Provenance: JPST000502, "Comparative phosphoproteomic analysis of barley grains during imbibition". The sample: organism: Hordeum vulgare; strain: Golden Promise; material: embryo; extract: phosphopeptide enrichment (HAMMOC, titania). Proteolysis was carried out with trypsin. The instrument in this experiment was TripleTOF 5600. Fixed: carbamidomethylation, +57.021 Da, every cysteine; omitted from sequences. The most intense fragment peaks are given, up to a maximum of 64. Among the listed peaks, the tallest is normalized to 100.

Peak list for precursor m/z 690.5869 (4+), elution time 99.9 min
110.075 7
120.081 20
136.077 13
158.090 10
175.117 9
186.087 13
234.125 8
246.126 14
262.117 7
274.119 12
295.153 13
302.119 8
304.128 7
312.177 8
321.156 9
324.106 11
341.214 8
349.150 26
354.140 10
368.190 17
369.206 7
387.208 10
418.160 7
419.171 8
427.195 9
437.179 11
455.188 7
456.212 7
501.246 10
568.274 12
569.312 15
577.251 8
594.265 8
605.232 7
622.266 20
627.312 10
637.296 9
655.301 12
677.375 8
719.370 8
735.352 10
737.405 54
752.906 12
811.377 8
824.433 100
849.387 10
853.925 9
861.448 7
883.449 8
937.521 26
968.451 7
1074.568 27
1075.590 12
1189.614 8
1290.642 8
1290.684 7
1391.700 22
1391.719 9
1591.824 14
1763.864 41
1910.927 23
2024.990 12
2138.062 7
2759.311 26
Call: NAYCLLNFGDSITTDHISPAGSIHR (confident, 99%)
Mods: only the fixed ones
Precursor error: +1.9 ppm
Residues the ladder does not order: N1-A2, C4-L5, P19-A20, G21-I23
Assigned peaks: 175.12: y1, 312.18: y2, 569.31: y5, 737.41: y7, 369.21: y7^2+, 824.43: y8, 937.52: y9, 1074.57: y10, 1189.61: y11, 1290.64: y12, 1391.70: y13, 752.91: y14^2+, 1591.82: y15, 853.93: y16^2+, 1763.86: y17, 1910.93: y18, 2024.99: y19, 2138.06: y20, 186.09: b2, 349.15: b3, 622.27: b5, 735.35: b6, 849.39: b7, 968.45: b17^2+, 295.15: y2-NH3, 605.23: b5-NH3, 158.09: a2, 321.16: a3, 2759.31: precursor, 234.13: NF-CO internal, 246.13: CL-CO internal, 262.12: NF internal, 274.12: CL internal, 354.14: TDH internal, 387.21: CLL internal, 455.19: TTDH internal, 501.25: CLLN internal, 120.08: F immonium, 136.08: Y immonium